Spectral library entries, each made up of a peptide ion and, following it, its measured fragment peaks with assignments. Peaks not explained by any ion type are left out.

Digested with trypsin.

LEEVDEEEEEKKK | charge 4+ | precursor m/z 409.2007
102.055 100 imm. E
147.113 43 y1
215.139 46 a2
243.134 98 b2
275.207 23 y2
358.161 7 int EEV
372.179 78 b3
443.251 68 a4
471.245 19 b4
586.271 13 b5
643.378 14 y5-H2O
661.392 17 y5
772.420 49 y6-H2O
790.429 18 y6
901.465 71 y7-H2O
919.476 35 y7
1030.507 72 y8-H2O
1048.516 23 y8
1145.534 19 y9-H2O
1163.539 26 y9
Chance of being right: 99%

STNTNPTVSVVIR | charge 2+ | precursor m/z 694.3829
161.092 2 a2
189.086 4 b2
288.200 2 y2
573.375 11 y5
672.447 5 y6
773.491 6 y7
852.533 4 y8-H2O
870.542 100 y8
984.587 20 y9
1085.631 11 y10
1199.670 4 y11
Chance of being right: 99%

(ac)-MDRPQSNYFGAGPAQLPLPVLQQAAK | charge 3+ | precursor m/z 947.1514
101.070 5 imm. Q
120.080 13 imm. F
147.112 7 y1
226.120 10 int AGP
297.156 18 int PAQ
310.210 4 int LPV
354.178 12 int GPAQ
517.721 3 b8++
545.305 6 y5
658.393 8 y6
670.304 6 b5
759.337 7 b14-NH3++
854.509 12 y8
871.370 10 b7
1034.436 17 b8
1064.646 100 y10
1177.738 14 y11
1181.503 20 b9
1238.522 10 b10
1281.575 10 a11
1309.560 40 b11
1366.587 44 b12
1644.738 6 b15-H2O
1775.824 16 b16
Chance of being right: 90%